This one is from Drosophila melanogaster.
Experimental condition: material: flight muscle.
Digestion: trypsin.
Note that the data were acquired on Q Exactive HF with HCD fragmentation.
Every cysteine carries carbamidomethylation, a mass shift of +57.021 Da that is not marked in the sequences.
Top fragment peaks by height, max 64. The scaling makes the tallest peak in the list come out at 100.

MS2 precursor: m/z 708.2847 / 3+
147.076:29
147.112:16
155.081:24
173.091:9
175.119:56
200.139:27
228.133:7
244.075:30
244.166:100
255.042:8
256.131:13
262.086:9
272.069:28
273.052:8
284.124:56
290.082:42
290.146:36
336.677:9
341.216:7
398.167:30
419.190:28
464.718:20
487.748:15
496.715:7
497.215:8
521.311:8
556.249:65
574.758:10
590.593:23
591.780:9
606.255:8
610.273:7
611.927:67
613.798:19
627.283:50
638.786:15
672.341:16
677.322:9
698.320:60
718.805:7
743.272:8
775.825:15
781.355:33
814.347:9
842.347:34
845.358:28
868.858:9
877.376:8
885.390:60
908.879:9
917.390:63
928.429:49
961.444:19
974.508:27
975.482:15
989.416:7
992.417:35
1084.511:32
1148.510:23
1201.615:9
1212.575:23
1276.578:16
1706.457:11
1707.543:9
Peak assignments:
- 155.081: internal-PG
- 175.119: y1
- 228.133: internal-AGV
- 262.086: a2
- 272.069: b2-H2O
- 284.124: internal-PGE
- 290.082: b2
- 290.146: y2
- 398.167: internal-PGEN
- 419.190: y3
- 464.718: y8-CH4SO++
- 496.715: y8++
- 497.215: y8++ 13C
- 556.249: y4
- 574.758: y10++
- 610.273: y11++
- 611.927: y17+++
- 627.283: y5
- 638.786: y12++
- 698.320: y6
- 718.805: y13++
- 775.825: y14++
- 781.355: y7-CH4SO
- 845.358: y7
- 868.858: y16++
- 885.390: y17-CH4SO++
- 908.879: y17-NH3++
- 917.390: y17++
- 928.429: y8-CH4SO
- 992.417: y8
- 1084.511: y10-CH4SO
- 1148.510: y10
- 1212.575: y12-CH4SO
- 1276.578: y12
Proposed peptide: ECPGENCGAGVFM[+15.9949]AAHEDR
Estimated confidence: firm
Modifications: oxidation on M13
Chemical formula: C84H127N27O32S3
Monoisotopic mass: 2121.8303 Da
Backbone bonds with an ion: 15 of 18
Protein: Ubiquitin-ribosomal protein eS31 fusion protein (RpS27A, P15357)
Residues: 120-138
Taxon: Drosophila melanogaster
Neutral mass: 2121.832 Da